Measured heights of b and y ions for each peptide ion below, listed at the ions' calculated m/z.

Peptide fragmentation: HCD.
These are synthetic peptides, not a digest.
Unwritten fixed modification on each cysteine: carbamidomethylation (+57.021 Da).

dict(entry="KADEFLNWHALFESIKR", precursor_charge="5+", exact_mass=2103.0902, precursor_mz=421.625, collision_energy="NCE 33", Mz=np.array([175.119, 200.139, 252.169, 303.214, 315.166, 367.545, 381.186, 390.224, 416.298, 429.572, 444.209, 446.766, 467.586, 482.285, 503.330, 505.281, 550.814, 591.277, 632.373, 643.854, 700.875, 779.441, 892.525, 963.562]), intensity=np.array([0.997, 0.132, 0.359, 0.316, 0.339, 0.290, 0.105, 0.273, 0.160, 0.257, 0.878, 0.102, 0.349, 0.409, 0.983, 0.272, 1.000, 0.543, 0.545, 0.101, 0.227, 0.467, 0.391, 0.334]), assignment=["y1", "b2", "y4++", "y2", "b3", "y9+++", "b9+++", "y6++", "y3", "y10+++", "b4", "y7++", "y11+++", "y8++", "y4", "y12+++", "y9++", "b5", "y5", "y10++", "y11++", "y6", "y7", "y8"])

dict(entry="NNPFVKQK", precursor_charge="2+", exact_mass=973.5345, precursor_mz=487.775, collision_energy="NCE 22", Mz=np.array([147.113, 229.093, 275.171, 326.146, 373.732, 403.266, 430.753, 473.214, 502.335, 572.283, 649.403, 746.456, 828.436]), intensity=np.array([0.043, 0.506, 0.048, 0.012, 0.172, 0.067, 0.155, 0.018, 0.042, 0.047, 0.015, 1.000, 0.038]), assignment=["y1", "b2", "y2", "b3", "y6++", "y3", "y7++", "b4", "y4", "b5", "y5", "y6", "b7"])

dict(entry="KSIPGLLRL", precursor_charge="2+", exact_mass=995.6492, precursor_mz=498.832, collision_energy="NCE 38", Mz=np.array([132.102, 216.134, 242.150, 288.203, 329.218, 334.726, 401.287, 514.371, 571.393, 668.445, 781.529, 868.561]), intensity=np.array([0.020, 0.059, 0.006, 0.018, 0.057, 0.080, 0.016, 0.013, 0.086, 1.000, 0.108, 0.265]), assignment=["y1", "b2", "b5++", "y2", "b3", "y6++", "y3", "y4", "y5", "y6", "y7", "y8"])

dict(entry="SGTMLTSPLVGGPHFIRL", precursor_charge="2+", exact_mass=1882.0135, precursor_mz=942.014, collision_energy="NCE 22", Mz=np.array([288.203, 401.287, 490.233, 548.355, 591.281, 678.313, 697.401, 753.943, 782.467, 819.463, 839.489, 876.467, 888.450, 896.510, 987.518, 995.578, 1205.715, 1292.747, 1393.795]), intensity=np.array([0.098, 0.075, 0.243, 0.076, 0.223, 0.272, 0.242, 0.065, 0.063, 0.091, 0.189, 0.355, 0.223, 0.806, 0.328, 0.170, 1.000, 0.550, 0.365]), assignment=["y2", "y3", "b5", "y4", "b6", "b7", "y13++", "y14++", "y6", "y15++", "y7", "b17++", "b9", "y8", "b10", "y9", "y11", "y12", "y13"])

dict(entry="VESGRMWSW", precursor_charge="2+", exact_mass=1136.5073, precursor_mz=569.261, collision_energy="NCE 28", Mz=np.array([205.097, 229.118, 292.129, 519.727, 529.273, 660.313, 822.372, 846.393, 909.404, 1038.446]), intensity=np.array([1.000, 0.236, 0.162, 0.017, 0.037, 0.040, 0.052, 0.146, 0.691, 0.177]), assignment=["y1", "b2", "y2", "y8++", "b5", "b6", "y6", "b7", "y7", "y8"])

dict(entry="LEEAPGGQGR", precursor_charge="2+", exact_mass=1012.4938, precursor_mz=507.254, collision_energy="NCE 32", Mz=np.array([175.119, 243.134, 286.151, 372.177, 443.214, 571.295, 642.332, 771.374]), intensity=np.array([0.220, 0.538, 0.229, 0.206, 0.153, 1.000, 0.275, 0.572]), assignment=["y1", "b2", "y6++", "b3", "b4", "y6", "y7", "y8"])

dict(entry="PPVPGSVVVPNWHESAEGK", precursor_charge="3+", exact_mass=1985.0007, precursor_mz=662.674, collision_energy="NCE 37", Mz=np.array([147.113, 195.113, 204.134, 294.181, 333.177, 379.177, 391.234, 404.214, 448.255, 472.217, 491.246, 529.239, 535.287, 577.765, 620.289, 627.299, 634.356, 733.424, 748.388, 757.348, 791.904, 832.493, 943.427, 1043.588, 1057.470, 1154.522, 1229.668, 1253.591, 1352.659, 1582.801]), intensity=np.array([0.198, 0.278, 0.553, 0.829, 0.096, 0.180, 0.028, 0.085, 0.045, 0.042, 0.357, 0.074, 0.219, 0.358, 0.370, 0.042, 1.000, 0.940, 0.029, 0.627, 0.026, 0.458, 0.267, 0.148, 0.161, 0.989, 0.038, 0.134, 0.031, 0.025]), assignment=["y1", "b2", "y2", "b3", "y3", "y7++", "b4", "y4", "b5", "y8++", "y5", "y9++", "b6", "y10++", "y6", "y11++", "b7", "b8", "b14++", "y7", "b15++", "b9", "y8", "b11", "y9", "y10", "b12", "y11", "y12", "b15"])

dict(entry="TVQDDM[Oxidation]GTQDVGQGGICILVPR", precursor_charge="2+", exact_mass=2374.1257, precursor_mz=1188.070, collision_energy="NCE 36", Mz=np.array([175.119, 201.123, 272.172, 371.240, 484.324, 559.236, 597.408, 757.439, 927.544, 984.566, 1112.625, 1169.646, 1268.714, 1383.741, 1511.800, 1669.869]), intensity=np.array([0.253, 0.046, 1.000, 0.275, 0.259, 0.031, 0.123, 0.192, 0.118, 0.407, 0.122, 0.738, 0.368, 0.213, 0.111, 0.058]), assignment=["y1", "b2", "y2", "y3", "y4", "b5", "y5", "y6", "y8", "y9", "y10", "y11", "y12", "y13", "y14", "y16"])

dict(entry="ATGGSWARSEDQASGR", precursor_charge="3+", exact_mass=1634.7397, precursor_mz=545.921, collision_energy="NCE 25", Mz=np.array([173.092, 319.172, 390.210, 503.239, 518.268, 538.758, 631.797, 675.313, 703.824, 732.335, 782.859]), intensity=np.array([0.118, 0.026, 0.023, 0.033, 0.030, 0.082, 0.102, 0.081, 0.084, 1.000, 0.070]), assignment=["b2", "y3", "y4", "y9++", "y5", "y10++", "y11++", "y12++", "y13++", "y14++", "y15++"])

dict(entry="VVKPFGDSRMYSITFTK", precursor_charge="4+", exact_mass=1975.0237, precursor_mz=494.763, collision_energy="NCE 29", Mz=np.array([147.113, 199.144, 248.160, 248.642, 395.229, 456.564, 493.775, 496.277, 550.605, 559.295, 593.303, 609.361, 617.318, 626.326, 640.826, 674.832, 684.342, 696.393, 703.343, 740.884, 776.877, 825.403]), intensity=np.array([0.116, 0.051, 0.098, 0.021, 0.082, 0.024, 0.012, 0.161, 0.200, 0.028, 0.367, 0.034, 0.216, 0.078, 0.031, 0.021, 0.146, 0.028, 0.100, 0.013, 0.069, 1.000]), assignment=["y1", "b2", "y2", "y4++", "y3", "b12+++", "b9++", "y4", "y14+++", "b10++", "y15+++", "y5", "y10++", "y16+++", "b11++", "y11++", "b12++", "y6", "y12++", "b13++", "y13++", "y14++"])

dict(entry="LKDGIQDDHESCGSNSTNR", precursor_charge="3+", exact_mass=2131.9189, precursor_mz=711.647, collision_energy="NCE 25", Mz=np.array([175.119, 242.186, 357.213, 511.749, 527.319, 576.270, 591.284, 619.786, 624.755, 678.317, 682.268, 699.801, 728.312, 735.338, 739.782, 770.404, 803.811, 828.850, 860.353, 885.431, 888.864, 895.369, 946.377, 982.401, 1010.425, 1022.490, 1111.443]), intensity=np.array([0.012, 0.161, 0.047, 0.022, 0.054, 0.125, 0.019, 0.037, 0.063, 0.018, 0.141, 0.039, 0.014, 0.073, 0.058, 0.047, 0.129, 0.017, 0.012, 0.015, 0.267, 0.063, 1.000, 0.150, 0.047, 0.023, 0.041]), assignment=["y1", "b2", "b3", "b9++", "b5", "b10++", "y5", "b11++", "y11++", "y6", "y12++", "b12++", "b13++", "y7", "y13++", "b7", "y14++", "b15++", "y15++", "b8", "y16++", "y8", "y17++", "y9", "y18++", "b9", "y10"])

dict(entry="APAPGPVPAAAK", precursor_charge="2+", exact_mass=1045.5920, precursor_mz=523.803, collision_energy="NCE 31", Mz=np.array([147.113, 169.097, 218.150, 240.134, 327.203, 337.187, 394.208, 404.240, 439.758, 457.277, 488.285, 590.330, 653.398, 710.420, 807.472, 878.509, 900.494]), intensity=np.array([0.135, 0.467, 0.042, 0.341, 0.064, 0.030, 0.025, 1.000, 0.130, 0.194, 0.085, 0.043, 0.117, 0.162, 0.631, 0.187, 0.019]), assignment=["y1", "b2", "y2", "b3", "y7++", "b4", "b5", "y9++", "y10++", "y5", "y11++", "b7", "y7", "y8", "y9", "y10", "b11"])

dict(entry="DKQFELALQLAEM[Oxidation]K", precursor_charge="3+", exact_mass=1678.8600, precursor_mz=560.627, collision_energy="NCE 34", Mz=np.array([147.113, 244.129, 247.618, 294.148, 304.160, 324.653, 368.189, 372.188, 381.195, 416.714, 423.191, 424.731, 473.256, 494.228, 519.256, 537.285, 593.827, 607.312, 629.346, 648.299, 735.371, 761.383, 832.420, 848.455, 919.492, 945.504, 1073.563]), intensity=np.array([0.207, 0.125, 0.034, 0.575, 0.085, 0.097, 0.064, 0.143, 0.111, 0.172, 0.269, 0.069, 0.067, 1.000, 0.134, 0.039, 0.019, 0.895, 0.014, 0.404, 0.387, 0.371, 0.695, 0.179, 0.064, 0.134, 0.093]), assignment=["y1", "b2", "y4++", "y2", "y5++", "b5++", "y6++", "b3", "b6++", "b7++", "y3", "y7++", "b8++", "y4", "b4", "b9++", "b10++", "y5", "b11++", "b5", "y6", "b6", "b7", "y7", "y8", "b8", "b9"])